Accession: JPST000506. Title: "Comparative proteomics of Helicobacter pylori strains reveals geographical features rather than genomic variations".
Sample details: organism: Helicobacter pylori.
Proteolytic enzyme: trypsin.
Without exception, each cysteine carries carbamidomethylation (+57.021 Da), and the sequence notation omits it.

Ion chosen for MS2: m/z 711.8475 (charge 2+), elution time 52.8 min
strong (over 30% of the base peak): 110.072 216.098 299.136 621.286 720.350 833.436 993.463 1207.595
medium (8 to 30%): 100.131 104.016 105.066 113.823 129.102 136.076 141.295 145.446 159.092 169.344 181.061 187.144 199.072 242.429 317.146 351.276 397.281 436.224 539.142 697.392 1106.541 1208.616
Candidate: SQTLCIVGESGSGK
Estimated probability: 0.90
Molecular formula: C57H99N17O23S
Precursor error: -1.1 ppm
Bonds covered: 6 of 13
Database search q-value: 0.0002
Residues the ladder does not order: S1-Q2, G8-K14
Fragment ions: 129.102 is y1-H2O | 199.072 is b2-NH3 | 216.098 is b2 | 299.136 is b3-H2O | 317.146 is b3 | 621.286 is y7 | 720.350 is y8 | 833.436 is y9 | 993.463 is y10 | 1106.541 is y11 | 1207.595 is y12